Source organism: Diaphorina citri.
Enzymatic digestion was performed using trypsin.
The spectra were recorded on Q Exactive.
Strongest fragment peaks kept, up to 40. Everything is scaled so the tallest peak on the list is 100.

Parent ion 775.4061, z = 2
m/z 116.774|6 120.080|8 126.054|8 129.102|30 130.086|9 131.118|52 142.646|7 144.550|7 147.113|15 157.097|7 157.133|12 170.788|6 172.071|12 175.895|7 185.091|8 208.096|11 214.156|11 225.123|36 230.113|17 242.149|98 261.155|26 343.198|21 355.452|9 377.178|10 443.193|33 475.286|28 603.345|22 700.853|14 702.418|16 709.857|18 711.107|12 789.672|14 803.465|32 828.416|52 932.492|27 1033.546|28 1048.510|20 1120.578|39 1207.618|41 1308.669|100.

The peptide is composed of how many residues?
Length: 14 residues.

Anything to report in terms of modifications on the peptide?
No, there is none to report.

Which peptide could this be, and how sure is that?
IQTSSTETVQTLNK (99%)

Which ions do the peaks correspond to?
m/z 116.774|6[n/a] 120.080|8[n/a] 126.054|8[n/a] 129.102|30[y1-H2O] 130.086|9[y1-NH3] 131.118|52[n/a] 142.646|7[n/a] 144.550|7[n/a] 147.113|15[y1] 157.097|7[n/a] 157.133|12[n/a] 170.788|6[n/a] 172.071|12[n/a] 175.895|7[n/a] 185.091|8[n/a] 208.096|11[n/a] 214.156|11[a2] 225.123|36[b2-NH3] 230.113|17[internal QT] 242.149|98[b2] 261.155|26[y2] 343.198|21[b3] 355.452|9[n/a] 377.178|10[n/a] 443.193|33[n/a] 475.286|28[y4] 603.345|22[y5] 700.853|14[n/a] 702.418|16[y6] 709.857|18[y13-H2O^2] 711.107|12[n/a] 789.672|14[n/a] 803.465|32[y7] 828.416|52[n/a] 932.492|27[y8] 1033.546|28[y9] 1048.510|20[n/a] 1120.578|39[y10] 1207.618|41[y11] 1308.669|100[y12].

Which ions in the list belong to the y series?
y1, y2, y4, y5, y6, y7, y8, y9, y10, y11 and y12.

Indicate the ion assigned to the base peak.
The ion observed at m/z 1308.669 is y12. It represents the last 12 residues (TSSTETVQTLNK), charge 1+.

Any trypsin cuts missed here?
Missed sites: 0.

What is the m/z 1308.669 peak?
The ion observed at m/z 1308.669 is y12. It represents the last 12 residues (TSSTETVQTLNK), charge 1+.